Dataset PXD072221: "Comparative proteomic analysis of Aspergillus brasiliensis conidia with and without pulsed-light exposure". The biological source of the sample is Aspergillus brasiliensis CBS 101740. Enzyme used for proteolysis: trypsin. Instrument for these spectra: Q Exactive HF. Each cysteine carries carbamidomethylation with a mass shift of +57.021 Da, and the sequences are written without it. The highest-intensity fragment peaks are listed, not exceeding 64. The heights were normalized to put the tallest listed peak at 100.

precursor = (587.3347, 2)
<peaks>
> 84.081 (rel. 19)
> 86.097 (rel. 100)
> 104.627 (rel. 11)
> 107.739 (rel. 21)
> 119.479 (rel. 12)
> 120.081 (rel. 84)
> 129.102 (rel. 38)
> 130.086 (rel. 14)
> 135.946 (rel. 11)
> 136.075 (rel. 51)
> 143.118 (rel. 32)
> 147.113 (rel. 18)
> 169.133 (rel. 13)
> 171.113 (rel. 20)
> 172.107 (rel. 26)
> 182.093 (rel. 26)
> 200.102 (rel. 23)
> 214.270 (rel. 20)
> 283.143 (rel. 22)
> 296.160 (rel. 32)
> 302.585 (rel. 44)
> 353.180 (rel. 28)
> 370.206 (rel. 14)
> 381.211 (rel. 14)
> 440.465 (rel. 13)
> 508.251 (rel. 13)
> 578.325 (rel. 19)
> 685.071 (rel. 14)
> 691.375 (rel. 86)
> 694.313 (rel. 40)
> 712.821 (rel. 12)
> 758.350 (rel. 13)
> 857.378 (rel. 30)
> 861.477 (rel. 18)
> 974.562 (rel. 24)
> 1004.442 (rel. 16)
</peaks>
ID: QALGLPAAASFK (99%)
Monoisotopic mass: 1172.6554 Da
Source protein: MGS-like domain-containing protein (ASPBRDRAFT_44222, A0A1L9UI06)
Residues: 253-264
Species: Aspergillus brasiliensis
Order not shown by the fragments: Q1-A2, P6-A9, S10-F11
What each peak is: 147.11 [y1], 381.21 [y3], 691.38 [y7], 861.48 [y9], 974.56 [y10], 200.10 [b2], 370.21 [b4], 129.10 [y1-H2O], 130.09 [y1-NH3], 182.09 [b2-H2O], 296.16 [b3-NH3], 353.18 [b4-NH3], 172.11 [a2], 578.33 [parent-H2O 2+], 143.12 [internal LG-CO], 171.11 [internal LG], 84.08 [K-NH3 immonium], 86.10 [L/I immonium], 120.08 [F immonium]